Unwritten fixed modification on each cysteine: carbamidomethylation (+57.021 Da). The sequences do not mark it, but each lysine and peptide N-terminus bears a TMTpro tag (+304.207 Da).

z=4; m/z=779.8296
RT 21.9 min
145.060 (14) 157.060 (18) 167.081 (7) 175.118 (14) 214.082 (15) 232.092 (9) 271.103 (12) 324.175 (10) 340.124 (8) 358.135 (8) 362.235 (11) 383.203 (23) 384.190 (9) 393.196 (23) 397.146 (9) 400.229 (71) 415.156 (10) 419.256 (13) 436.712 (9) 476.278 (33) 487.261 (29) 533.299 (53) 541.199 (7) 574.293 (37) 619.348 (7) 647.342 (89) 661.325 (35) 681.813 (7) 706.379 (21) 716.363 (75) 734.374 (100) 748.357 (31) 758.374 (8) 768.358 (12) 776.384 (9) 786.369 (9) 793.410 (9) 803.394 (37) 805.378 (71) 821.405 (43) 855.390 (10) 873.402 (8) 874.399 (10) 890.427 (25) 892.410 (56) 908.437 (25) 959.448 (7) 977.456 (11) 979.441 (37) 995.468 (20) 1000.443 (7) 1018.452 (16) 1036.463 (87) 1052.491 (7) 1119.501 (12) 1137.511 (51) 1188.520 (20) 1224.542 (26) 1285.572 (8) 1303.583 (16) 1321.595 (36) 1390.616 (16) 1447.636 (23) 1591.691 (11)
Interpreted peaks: 175.12 y(1) +R | 400.23 y(4) +PGA | 487.26 y(5) +S | 574.29 y(6) +S | 661.33 y(7) +S | 748.36 y(8) +S | 805.38 y(9) +G | 892.41 y(10) +S | 979.44 y(11) +S | 1036.46 y(12) +G | 1137.51 y(13) +T | 1224.54 y(14) +S | 1321.60 y(15) +P | 362.24 b(1) +G | 419.26 b(2) +G | 476.28 b(3) +G | 533.30 b(4) +G | 647.34 b(5) +N | 734.37 b(6) +S | 821.41 b(7) +S | 908.44 b(8) +S | 995.47 b(9) +S | 1052.49 b(10) +G | 383.20 y(4)-NH3 | 874.40 y(10)-H2O | 1018.45 y(12)-H2O | 1119.50 y(13)-H2O | 1303.58 y(15)-H2O | 1390.62 y(16)-H3PO4 | 1447.64 y(17)-H3PO4 | 1591.69 y(19)-H3PO4 | 716.36 b(6)-H2O | 803.39 b(7)-H2O | 890.43 b(8)-H2O | 977.46 b(9)-H2O | 619.35 a(5) | 706.38 a(6) | 793.41 a(7) | 145.06 SG internal | 214.08 SSG-H2O internal | 232.09 SSG internal
What it could be:
* GGGGNSSSSGSGSGSGSGS[+79.9663]PSTGSSGSSSSPGAR: 0.75
* GGGGNSSSSGS[+79.9663]GSGSGSGSPSTGSSGSSSSPGAR: 0.10
Localization is not certain.
Neutral mass: 3115.289 Da

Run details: The specimen is from Mus musculus. Sample details: material: chondrocytes; extract: phosphopeptide enriched (Fe-NTA); fraction: 08. The enzyme used for digestion was trypsin. Instrument of acquisition: Orbitrap Fusion Lumos.